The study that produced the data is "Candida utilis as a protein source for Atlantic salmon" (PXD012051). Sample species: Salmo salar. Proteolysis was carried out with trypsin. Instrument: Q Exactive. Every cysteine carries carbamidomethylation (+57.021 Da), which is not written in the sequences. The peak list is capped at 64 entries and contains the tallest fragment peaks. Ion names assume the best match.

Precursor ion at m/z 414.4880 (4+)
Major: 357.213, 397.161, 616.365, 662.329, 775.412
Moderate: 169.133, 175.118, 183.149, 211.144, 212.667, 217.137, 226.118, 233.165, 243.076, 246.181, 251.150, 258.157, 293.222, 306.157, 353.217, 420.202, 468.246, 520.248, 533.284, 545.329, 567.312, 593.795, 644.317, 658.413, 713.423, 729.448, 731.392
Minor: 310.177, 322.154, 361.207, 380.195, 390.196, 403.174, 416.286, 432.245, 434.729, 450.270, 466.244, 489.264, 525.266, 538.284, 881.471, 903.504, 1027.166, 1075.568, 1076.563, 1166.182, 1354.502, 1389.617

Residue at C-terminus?
Arginine, symbol R.

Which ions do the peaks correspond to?
175.118 = y1, 306.157 = y2, 420.202 = y3, 533.284 = y4, 662.329 = y5, 775.412 = y6, 903.504 = y7, 1075.568 = y9, 538.284 = y9^2, 403.174 = y3-17, 644.317 = y5-18, 593.795 = y10-17^2, 357.213 = internal-DKL

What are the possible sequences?
LKPLQGDKLELNMR
Confidence: 99%
Close rivals: nothing close

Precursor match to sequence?
The calculated m/z comes out at 414.4882, for an error of -0.4 ppm.

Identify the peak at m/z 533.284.
The annotation at m/z 533.284 is y4, which stands for the last 4 residues (LNMR), charge 1+.